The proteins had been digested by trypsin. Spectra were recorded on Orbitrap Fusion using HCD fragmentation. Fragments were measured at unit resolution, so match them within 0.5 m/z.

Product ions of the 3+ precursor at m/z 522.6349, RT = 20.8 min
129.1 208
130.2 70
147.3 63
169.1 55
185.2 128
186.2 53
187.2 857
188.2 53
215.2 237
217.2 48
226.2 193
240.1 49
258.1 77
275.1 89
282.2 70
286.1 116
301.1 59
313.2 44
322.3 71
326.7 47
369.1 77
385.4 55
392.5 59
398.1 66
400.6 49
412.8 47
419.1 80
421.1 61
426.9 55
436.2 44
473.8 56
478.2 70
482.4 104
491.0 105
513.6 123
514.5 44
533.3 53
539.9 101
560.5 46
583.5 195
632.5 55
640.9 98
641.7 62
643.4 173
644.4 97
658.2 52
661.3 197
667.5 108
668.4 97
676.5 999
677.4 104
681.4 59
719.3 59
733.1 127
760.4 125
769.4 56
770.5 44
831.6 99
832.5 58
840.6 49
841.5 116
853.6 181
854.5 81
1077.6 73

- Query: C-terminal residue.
  K = lysine.

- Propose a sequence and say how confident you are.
  TLADSPKPLPAAEKK
Assignment confidence: 99%

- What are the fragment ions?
  y1-H2O = 129.1; y1 = 147.3; a2 = 187.2; b2 = 215.2; y2 = 275.1; b3 = 286.1; y9-H2O++ = 482.4; y10++ = 539.9; y11++ = 583.5; y12++ = 640.9; y6 = 643.4; y13-H2O++ = 667.5; y13++ = 676.5; y14++ = 733.1; y8 = 853.6; y8 13C = 854.5

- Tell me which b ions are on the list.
  b2 and b3.

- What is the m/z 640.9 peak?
  At m/z 640.9: y12++, corresponding to the last 12 residues (DSPKPLPAAEKK), charge 2+.

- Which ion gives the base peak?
  mz=676.5; ion=y13++; description=the last 13 residues (ADSPKPLPAAEKK), charge 2+